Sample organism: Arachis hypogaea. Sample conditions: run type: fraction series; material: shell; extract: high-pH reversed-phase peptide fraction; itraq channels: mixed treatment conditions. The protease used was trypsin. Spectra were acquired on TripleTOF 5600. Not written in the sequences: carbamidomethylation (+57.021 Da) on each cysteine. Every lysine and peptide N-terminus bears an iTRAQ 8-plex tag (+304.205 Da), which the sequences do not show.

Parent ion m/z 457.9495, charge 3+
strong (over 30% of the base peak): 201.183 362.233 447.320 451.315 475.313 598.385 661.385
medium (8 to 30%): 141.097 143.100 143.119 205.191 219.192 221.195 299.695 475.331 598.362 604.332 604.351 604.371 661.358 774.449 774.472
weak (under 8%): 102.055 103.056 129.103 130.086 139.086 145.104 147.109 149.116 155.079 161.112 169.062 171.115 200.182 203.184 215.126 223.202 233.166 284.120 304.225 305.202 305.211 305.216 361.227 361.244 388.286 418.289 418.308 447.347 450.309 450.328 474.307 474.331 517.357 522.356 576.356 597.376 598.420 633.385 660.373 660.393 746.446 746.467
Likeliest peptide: GIEGLFK
Assignment confidence: very strong, 98%
Other candidates: none found
PTMs: only the fixed ones | Elemental formula: C50[13C]14H106N14[15N]2O16 | Theoretical neutral mass: 1370.8383 Da | Precursor error: -8.5 ppm
Ions assigned:
- Imm-E, 102.055
- y2++, 299.695
- tag ion, 305.211
- b1, 362.233
- a2, 447.320
- y1, 451.315
- b2, 475.313
- a3, 576.356
- y2, 598.385
- b3, 604.351
- a4, 633.385
- b4, 661.385
- a5, 746.467
- b5, 774.472